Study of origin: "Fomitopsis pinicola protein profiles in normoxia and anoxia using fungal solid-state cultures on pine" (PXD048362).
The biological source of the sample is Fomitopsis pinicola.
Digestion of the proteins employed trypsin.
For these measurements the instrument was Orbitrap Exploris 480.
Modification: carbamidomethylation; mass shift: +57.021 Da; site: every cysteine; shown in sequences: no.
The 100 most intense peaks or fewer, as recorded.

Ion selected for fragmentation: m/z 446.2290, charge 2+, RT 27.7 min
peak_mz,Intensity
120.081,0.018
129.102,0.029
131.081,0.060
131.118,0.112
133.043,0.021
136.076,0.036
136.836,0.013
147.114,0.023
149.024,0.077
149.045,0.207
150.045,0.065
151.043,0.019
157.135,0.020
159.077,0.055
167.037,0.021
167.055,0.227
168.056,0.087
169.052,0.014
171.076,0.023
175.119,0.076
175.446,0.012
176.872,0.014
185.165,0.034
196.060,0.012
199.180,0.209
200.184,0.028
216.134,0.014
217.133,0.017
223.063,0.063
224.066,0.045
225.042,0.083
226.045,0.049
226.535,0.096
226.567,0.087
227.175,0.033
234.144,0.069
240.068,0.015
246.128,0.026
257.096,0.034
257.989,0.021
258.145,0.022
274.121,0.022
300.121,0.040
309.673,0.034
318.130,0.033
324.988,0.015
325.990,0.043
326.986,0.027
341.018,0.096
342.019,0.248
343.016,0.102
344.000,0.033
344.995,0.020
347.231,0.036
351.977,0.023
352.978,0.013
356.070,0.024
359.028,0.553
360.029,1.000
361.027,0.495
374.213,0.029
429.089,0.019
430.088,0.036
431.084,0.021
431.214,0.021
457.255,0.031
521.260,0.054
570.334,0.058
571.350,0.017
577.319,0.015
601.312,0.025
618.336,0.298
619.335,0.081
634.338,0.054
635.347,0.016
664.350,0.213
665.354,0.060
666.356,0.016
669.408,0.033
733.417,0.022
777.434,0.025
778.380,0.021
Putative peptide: ICPFAQR
ID confidence: leaning
Measured neutral mass: 890.443 Da
Peak identities: 120.081 -> F immonium | 133.043 -> C(cam) immonium | 175.119 -> y1 | 246.128 -> a2 | 274.121 -> b2 | 309.673 -> y5(2+) | 374.213 -> y3 | 601.312 -> y5-NH3 | 618.336 -> y5 | 619.335 -> y5+i | 778.380 -> y6
Apparently also in the isolation window: LISTELSK, 2+, precursor 445.76. Ions: 147.114 -> y1 | 227.175 -> b2 | 234.144 -> y2 | 347.231 -> y3 | 577.319 -> y5 | 664.350 -> y6 | 777.434 -> y7